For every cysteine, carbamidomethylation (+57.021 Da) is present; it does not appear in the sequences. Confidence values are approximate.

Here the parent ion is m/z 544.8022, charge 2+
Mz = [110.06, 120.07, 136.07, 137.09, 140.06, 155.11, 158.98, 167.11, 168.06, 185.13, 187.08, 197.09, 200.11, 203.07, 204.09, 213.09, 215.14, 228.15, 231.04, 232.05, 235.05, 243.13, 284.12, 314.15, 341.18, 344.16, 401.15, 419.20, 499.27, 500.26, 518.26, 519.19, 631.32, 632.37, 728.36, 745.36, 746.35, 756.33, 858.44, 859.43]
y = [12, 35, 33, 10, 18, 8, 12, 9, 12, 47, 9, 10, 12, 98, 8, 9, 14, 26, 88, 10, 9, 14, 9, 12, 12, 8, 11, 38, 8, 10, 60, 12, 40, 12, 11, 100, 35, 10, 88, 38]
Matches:
1) TEINLVSFR[Label:13C(6)15N(4)], probability 0.99
Mods: a heavy SILAC label on R9
Chemical formula: C42[13C]6H79N9[15N]4O15
Monoisotopic mass: 1087.5901 Da
Taxon: Homo sapiens
Interpreted peaks: y6 at 745.36 | a2 at 203.07 | y7 at 858.44 | b2 at 231.04 | y4 at 518.26 | y1 at 185.13 | y5 at 631.32 | y7 isotope at 859.43 | y3 at 419.20 | F immonium at 120.07 | y6 isotope at 746.35 | y5 isotope at 632.37 | y1-17 at 168.06 | y4 isotope at 519.19 | y2-18 at 314.15 | y3-18 at 401.15 | y6-17 at 728.36 | y4-18 at 500.26 | b2-18 at 213.09 | y1-18 at 167.11 | b3 at 344.16

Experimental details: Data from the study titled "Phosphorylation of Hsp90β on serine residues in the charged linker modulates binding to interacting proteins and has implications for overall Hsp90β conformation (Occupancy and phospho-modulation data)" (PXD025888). Species of origin: Homo sapiens. Instrument for these spectra: Orbitrap Fusion. Expect fragment mass errors of up to 0.5 m/z.